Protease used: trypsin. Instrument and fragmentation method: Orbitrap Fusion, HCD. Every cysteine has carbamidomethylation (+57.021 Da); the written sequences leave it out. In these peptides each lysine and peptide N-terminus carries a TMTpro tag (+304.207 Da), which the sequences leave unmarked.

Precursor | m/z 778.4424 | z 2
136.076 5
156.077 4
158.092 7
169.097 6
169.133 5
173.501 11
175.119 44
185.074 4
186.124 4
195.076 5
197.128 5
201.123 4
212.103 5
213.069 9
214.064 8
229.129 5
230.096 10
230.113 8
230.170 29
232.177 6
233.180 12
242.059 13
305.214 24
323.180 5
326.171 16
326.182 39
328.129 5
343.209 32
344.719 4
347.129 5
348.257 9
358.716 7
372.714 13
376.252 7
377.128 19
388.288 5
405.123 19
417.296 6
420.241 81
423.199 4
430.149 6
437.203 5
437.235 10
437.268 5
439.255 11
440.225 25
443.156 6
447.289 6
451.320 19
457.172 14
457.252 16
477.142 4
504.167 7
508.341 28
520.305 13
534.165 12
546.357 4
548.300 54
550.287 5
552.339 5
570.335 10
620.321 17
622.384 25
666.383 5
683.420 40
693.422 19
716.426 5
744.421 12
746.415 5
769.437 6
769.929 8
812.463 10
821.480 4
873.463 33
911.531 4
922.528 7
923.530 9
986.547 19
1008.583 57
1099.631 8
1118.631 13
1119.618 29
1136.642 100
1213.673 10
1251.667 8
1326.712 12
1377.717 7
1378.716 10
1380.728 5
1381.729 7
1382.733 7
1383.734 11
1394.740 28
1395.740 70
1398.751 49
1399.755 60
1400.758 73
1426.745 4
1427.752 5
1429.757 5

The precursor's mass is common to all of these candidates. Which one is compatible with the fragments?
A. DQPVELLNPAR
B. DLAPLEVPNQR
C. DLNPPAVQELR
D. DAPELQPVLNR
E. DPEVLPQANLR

A = DQPVELLNPAR. Ion matches (b and y): 16 for A, 3 for B, 5 for C, 3 for D and 4 for E.

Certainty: high, 99%
Annotation: 158.09 y1-NH3; 169.10 int. PA; 169.13 int. PV-CO; 175.12 y1; 197.13 int. PV; 212.10 int. NP; 229.13 y2-NH3; 305.21 whole tag; 326.17 int. PVE; 326.18 y3-NH3; 343.21 y3; 420.24 b1; 439.26 int. PVEL; 440.23 y4-NH3; 457.25 y4; 520.31 a2; 548.30 b2; 552.34 int. PVELL; 570.34 y5; 666.38 int. PVELLN; 683.42 y6; 716.43 a4; 744.42 b4; 769.44 p-H2O(2+); 769.93 p-NH3(2+); 812.46 y7; 873.46 b5; 911.53 y8; 986.55 b6; 1008.58 y9; 1099.63 b7; 1118.63 y10-H2O; 1119.62 y10-NH3; 1136.64 y10; 1213.67 b8